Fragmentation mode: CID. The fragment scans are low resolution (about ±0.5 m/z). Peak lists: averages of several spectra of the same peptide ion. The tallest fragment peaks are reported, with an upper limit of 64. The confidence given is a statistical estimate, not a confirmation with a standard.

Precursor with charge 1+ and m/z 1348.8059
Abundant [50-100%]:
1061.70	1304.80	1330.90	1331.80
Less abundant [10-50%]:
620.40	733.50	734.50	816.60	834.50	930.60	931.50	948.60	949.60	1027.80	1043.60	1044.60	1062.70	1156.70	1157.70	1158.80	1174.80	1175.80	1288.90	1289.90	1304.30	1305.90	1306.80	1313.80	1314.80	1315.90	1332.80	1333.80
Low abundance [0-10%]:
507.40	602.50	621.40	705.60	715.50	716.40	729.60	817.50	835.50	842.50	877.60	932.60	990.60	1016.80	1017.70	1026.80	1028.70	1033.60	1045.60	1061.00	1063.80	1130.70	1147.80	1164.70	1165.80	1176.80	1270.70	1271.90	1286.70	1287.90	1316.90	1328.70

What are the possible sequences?
ALHGQLLTNILR
Match probability: 99%
Could also be: none found

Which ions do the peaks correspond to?
y9 (1027.80), y10 (1164.70), b5 (507.40), b6 (620.40), b7 (733.50), b8 (834.50), b9 (948.60), b10 (1061.70), b11 (1174.80), b6-H2O (602.50), b7-H2O (715.50), b8-H2O (816.60), b9-H2O (930.60), b10-H2O (1043.60), b11-H2O (1156.70), a7 (705.60), precursor-H2O (1330.90), precursor-NH3 (1331.80), b6 M+1 (621.40), b7 M+1 (734.50), b8-H2O M+1 (817.50), b8 M+1 (835.50), b9 M+1 (949.60), y9 M+1 (1028.70), b10 M+1 (1062.70), y10 M+1 (1165.80), b11 M+1 (1175.80)

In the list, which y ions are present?
y9 and y10.

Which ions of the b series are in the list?
b5, b6, b7, b8, b9, b10 and b11.

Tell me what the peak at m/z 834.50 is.
m/z 834.50 is b8: the first 8 residues (ALHGQLLT), charge 1+.